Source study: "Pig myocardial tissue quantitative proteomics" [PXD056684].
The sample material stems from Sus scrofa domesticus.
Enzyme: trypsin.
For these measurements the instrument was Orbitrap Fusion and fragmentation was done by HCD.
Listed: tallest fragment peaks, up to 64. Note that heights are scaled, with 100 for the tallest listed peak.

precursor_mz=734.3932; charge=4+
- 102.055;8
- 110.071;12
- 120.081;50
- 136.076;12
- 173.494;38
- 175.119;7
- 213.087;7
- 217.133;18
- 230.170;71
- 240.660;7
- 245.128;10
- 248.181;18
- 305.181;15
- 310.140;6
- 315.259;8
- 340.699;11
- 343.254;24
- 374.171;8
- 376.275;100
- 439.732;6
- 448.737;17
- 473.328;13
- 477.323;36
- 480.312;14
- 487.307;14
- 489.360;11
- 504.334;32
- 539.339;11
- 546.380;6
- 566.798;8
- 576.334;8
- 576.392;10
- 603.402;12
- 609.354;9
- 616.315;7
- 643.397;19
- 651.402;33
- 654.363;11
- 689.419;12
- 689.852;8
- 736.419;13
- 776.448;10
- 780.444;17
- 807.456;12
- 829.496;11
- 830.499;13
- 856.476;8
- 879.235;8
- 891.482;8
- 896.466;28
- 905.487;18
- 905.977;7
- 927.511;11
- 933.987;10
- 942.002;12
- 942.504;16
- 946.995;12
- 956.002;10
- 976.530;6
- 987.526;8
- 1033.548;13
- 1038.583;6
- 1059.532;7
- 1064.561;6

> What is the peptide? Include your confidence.
[TMT6plex]-LHEATDYPWRPTLTPFEFQK[TMT6plex]
Confidence: high

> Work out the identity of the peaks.
y1	376.275
y2	504.334
y3	651.402
y4	780.444
y5	927.511
b1	343.254
b2	480.312
b2++	240.660
b3	609.354
b3++	305.181
b4++	340.699
b6	896.466
b6++	448.737
b7	1059.532
b14++	956.002
y2-NH3	487.307
b6-H2O++	439.732
b14-H2O++	946.995
a1	315.259
int PF-CO	217.133
int PF	245.128
int PFE	374.171
immonium E	102.055
immonium H	110.071
immonium F	120.081
immonium Y	136.076
whole tag	230.170
Probable co-eluting peptide: [TMT6plex]-VSVGAPDLSLEAPEGGIK[TMT6plex] (3+), giving y2 489.360, y3 546.380, y4 603.402, b5 643.397, y6 829.496